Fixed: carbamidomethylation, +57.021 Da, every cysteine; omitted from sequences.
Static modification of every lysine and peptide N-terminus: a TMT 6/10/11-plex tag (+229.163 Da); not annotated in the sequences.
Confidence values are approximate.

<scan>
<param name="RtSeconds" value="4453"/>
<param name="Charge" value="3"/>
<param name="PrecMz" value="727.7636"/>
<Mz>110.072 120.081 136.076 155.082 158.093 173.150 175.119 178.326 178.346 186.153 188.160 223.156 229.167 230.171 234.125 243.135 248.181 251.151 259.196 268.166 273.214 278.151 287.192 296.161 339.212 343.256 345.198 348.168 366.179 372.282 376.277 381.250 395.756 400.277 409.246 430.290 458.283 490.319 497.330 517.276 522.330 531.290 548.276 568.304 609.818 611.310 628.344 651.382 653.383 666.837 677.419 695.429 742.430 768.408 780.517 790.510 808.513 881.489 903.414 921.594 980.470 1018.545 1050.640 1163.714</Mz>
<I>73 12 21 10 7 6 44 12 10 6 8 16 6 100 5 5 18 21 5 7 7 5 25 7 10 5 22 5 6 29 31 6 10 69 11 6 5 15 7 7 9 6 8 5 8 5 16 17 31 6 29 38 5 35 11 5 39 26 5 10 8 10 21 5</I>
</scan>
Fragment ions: 376.277 y1+ | 490.319 y2+ | 653.383 y3+ | 768.408 y4+ | 881.489 y5+ | 1018.545 y6+ | 287.192 b1+ | 400.277 b2+ | 497.330 b3+ | 695.429 b5+ | 808.513 b6+ | 921.594 b7+ | 1050.640 b8+ | 1163.714 b9+ | 677.419 b5-H2O+ | 790.510 b6-H2O+ | 259.196 a1+ | 372.282 a2+ | 780.517 a6+ | 223.156 int. LH-CO | 243.135 int. LE | 251.151 int. LH | 278.151 int. PPT-H2O | 296.161 int. PPT | 366.179 int. HLD | 409.246 int. LPPT | 522.330 int. PPTLL | 110.072 immonium H | 136.076 immonium Y | 230.171 whole tag
Match: GLPPTLLELHLDYNK
Est. probability: 99%
Chemical formula: C96[13C]8H167N21[15N]2O27
Calculated mass: 2180.2611 Da
Error: +3.6 ppm
Matched intensity: 69%
Bonds covered: 13 of 14
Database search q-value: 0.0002
From protein: Asporin (ASPN, Q9BXN1)
Position in protein: 238-252
Protein's organism: Homo sapiens
Observed mass: 2180.269 Da

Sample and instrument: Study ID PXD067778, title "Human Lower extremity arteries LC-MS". The sample comes from Homo sapiens. The study screens proteins in lower extremity arteries from patients with type 2 diabetes and from non-diabetic controls to find therapeutic targets for diabetic vascular complications. Three diabetic and three control artery samples, obtained at amputation, were labelled with a 6-plex TMT and measured together in repeated injections. Sample conditions: material: lower extremity artery. Enzyme: trypsin. Mass spectrometer TripleTOF 5600, fragmentation HCD.